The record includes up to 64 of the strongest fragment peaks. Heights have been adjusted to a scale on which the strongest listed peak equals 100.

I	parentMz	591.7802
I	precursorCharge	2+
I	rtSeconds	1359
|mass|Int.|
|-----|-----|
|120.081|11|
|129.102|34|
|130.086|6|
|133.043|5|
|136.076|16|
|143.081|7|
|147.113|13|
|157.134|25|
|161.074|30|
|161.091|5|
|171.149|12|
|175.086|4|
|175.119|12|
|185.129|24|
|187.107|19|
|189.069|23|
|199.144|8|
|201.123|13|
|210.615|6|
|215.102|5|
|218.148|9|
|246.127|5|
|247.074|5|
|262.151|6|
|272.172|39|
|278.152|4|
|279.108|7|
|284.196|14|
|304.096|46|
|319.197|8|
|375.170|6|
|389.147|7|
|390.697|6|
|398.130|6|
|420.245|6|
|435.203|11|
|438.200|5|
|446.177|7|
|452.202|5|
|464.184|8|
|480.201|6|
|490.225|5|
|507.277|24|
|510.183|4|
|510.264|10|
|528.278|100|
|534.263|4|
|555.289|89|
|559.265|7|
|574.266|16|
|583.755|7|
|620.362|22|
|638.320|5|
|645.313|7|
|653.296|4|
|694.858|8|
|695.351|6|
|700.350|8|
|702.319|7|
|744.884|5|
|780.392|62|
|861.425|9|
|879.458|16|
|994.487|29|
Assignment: GMDVC(+57.02)ISTTAK
Posterior probability: 99%
Could also be: none in contention
Molecular formula: C47H83N13O18S2
Matched intensity: 37%
Bond coverage: 9 of 10
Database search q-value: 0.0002
Protein match: Large ribosomal subunit protein uL5c (RPL5, O04603)
Residues: 206-216
Residues the ladder does not order: G1-M2
Annotated peaks: y1-H2O 129.102, y1-NH3 130.086, imm. C(cam) 133.043, y1 147.113, a2 161.074, b2 189.069, y2-NH3 201.123, y2 218.148, b3 304.096, y3 319.197, y7 2+ 390.697, y4 420.245, y5 507.277, y6 620.362, y7 780.392, y8 879.458, y9 994.487

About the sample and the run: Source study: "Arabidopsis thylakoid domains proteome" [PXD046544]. Sample: Arabidopsis thaliana. For digestion, trypsin was used. Fragment spectra were generated by HCD and measured on Q Exactive.